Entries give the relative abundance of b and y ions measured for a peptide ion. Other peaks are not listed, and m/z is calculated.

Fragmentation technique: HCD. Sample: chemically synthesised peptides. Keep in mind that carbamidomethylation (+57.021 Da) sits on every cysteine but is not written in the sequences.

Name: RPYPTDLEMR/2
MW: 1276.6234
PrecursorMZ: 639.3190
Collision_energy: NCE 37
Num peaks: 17
175.119 490 y(1)
254.161 90 b(2)
306.159 999 y(2)
417.224 70 b(3)
431.210 80 y(7)^2+
512.742 20 y(8)^2+
548.286 629 y(4)
615.325 30 b(5)
663.313 60 y(5)
730.352 669 b(6)
764.361 50 y(6)
843.436 150 b(7)
861.413 370 y(7)
972.479 460 b(8)
1024.477 120 y(8)
1103.519 80 b(9)
1121.530 490 y(9)

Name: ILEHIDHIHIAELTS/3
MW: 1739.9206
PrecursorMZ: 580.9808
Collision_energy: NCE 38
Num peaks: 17
106.050 519 y(1)
207.098 420 y(2)
227.175 190 b(2)
320.182 10 y(3)
356.218 20 b(3)
429.727 50 b(7)^2+
486.269 30 b(8)^2+
493.277 160 b(4)
554.799 999 b(9)^2+
606.361 80 b(5)
611.341 230 b(10)^2+
646.859 320 b(11)^2+
711.380 270 b(12)^2+
721.388 120 b(6)
858.447 300 b(7)
971.531 330 b(8)
1108.590 80 b(9)

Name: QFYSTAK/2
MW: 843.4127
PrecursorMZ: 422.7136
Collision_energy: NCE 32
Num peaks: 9
147.113 500 y(1)
218.150 390 y(2)
276.134 30 b(2)
285.150 80 y(5)^2+
319.198 340 y(3)
406.230 999 y(4)
569.293 739 y(5)
698.314 40 b(6)
716.361 140 y(6)

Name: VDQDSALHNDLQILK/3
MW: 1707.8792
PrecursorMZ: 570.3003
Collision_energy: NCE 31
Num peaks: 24
147.113 260 y(1)
215.103 330 b(2)
260.197 320 y(2)
343.161 40 b(3)
373.281 130 y(3)
458.188 10 b(4)
490.780 280 y(8)^2+
501.340 80 y(4)
547.322 120 y(9)^2+
582.840 90 y(10)^2+
604.781 10 b(11)^2+
614.424 110 y(5)
626.356 330 y(11)^2+
683.870 420 y(12)^2+
729.451 60 y(6)
747.899 310 y(13)^2+
805.413 999 y(14)^2+
843.493 290 y(7)
866.400 30 b(8)
980.552 340 y(8)
1093.636 120 y(9)
1164.674 40 y(10)
1251.706 30 y(11)
1366.733 30 y(12)

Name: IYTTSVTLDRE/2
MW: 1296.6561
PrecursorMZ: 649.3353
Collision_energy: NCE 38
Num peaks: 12
148.060 260 y(1)
277.155 380 b(2)
304.162 589 y(2)
378.202 60 b(3)
419.188 110 y(3)
532.273 190 y(4)
633.320 579 y(5)
732.389 350 y(6)
819.421 579 y(7)
920.468 480 y(8)
1021.516 999 y(9)
1184.579 200 y(10)

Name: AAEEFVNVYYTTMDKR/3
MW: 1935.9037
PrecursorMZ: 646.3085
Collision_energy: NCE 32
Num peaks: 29
143.081 649 b(2)
175.119 200 y(1)
272.124 190 b(3)
303.214 749 y(2)
376.192 80 y(6)^2+
401.167 90 b(4)
418.241 60 y(3)
457.724 90 y(7)^2+
539.255 220 y(8)^2+
548.235 30 b(5)
549.281 80 y(4)
588.790 100 y(9)^2+
645.811 430 y(10)^2+
647.304 40 b(6)
650.329 250 y(5)
695.345 240 y(11)^2+
751.377 480 y(6)
761.346 40 b(7)
768.879 170 y(12)^2+
833.401 150 y(13)^2+
860.415 30 b(8)
897.922 70 y(14)^2+
914.440 759 y(7)
933.441 40 y(15)^2+
1023.478 20 b(9)
1077.503 999 y(8)
1176.572 220 y(9)
1290.615 330 y(10)
1389.683 80 y(11)